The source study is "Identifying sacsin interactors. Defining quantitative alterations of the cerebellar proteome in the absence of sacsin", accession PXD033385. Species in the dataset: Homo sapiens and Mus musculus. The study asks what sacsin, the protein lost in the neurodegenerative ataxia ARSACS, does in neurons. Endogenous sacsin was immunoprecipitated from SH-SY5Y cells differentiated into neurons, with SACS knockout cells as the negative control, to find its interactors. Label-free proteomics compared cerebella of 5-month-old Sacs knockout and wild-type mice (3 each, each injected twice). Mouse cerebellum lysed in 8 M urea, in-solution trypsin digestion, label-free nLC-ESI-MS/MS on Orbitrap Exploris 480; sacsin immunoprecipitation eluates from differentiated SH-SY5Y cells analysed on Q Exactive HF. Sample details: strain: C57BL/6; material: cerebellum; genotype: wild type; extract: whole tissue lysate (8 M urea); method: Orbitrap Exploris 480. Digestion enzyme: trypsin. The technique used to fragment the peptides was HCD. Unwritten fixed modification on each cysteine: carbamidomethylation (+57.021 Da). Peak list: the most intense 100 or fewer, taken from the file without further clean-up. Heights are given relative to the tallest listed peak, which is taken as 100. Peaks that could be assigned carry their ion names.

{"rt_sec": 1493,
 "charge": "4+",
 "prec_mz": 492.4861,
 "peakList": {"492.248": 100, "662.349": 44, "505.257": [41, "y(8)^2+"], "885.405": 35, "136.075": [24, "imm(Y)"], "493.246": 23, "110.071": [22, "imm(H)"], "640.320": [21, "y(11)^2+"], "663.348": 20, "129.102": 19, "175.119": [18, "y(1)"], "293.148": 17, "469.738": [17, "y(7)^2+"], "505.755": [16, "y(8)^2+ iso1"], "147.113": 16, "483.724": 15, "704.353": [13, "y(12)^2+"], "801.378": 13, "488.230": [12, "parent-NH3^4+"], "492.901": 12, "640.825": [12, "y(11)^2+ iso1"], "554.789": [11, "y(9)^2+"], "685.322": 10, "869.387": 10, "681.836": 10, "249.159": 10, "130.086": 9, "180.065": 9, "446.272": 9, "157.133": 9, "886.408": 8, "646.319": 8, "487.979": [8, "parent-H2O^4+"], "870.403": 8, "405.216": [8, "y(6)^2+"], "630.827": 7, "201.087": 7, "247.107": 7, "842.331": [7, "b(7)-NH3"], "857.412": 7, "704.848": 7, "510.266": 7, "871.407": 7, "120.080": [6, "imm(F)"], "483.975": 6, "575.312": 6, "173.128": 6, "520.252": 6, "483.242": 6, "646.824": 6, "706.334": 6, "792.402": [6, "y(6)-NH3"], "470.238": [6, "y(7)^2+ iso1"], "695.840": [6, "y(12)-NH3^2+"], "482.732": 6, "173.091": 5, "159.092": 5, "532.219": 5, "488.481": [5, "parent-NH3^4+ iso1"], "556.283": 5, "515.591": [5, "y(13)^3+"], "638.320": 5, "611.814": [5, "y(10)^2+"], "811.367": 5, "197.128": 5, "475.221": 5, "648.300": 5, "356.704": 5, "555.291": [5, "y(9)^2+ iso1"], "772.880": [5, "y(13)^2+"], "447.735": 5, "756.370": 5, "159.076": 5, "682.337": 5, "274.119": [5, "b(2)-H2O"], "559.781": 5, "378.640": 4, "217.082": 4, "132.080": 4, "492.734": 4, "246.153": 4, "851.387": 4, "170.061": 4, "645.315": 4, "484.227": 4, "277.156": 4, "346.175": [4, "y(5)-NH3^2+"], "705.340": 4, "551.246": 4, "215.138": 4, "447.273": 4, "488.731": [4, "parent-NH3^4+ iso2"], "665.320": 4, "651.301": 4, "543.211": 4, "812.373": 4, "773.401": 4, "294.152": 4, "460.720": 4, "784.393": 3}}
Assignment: QYMHQGNVAETTRFER
Probability: 0.99
Mods: none
Formula: C83H127N27O27S
Calculated monoisotopic mass: 1965.9115 Da
Mass error: +1.9 ppm
Share of listed intensity explained: 30%
Bond coverage: 9 of 15
Source protein: Coiled-coil and C2 domain-containing protein 1B (Cc2d1b, Q8BRN9)
Location: 630-645
Neutral mass: 1965.915 Da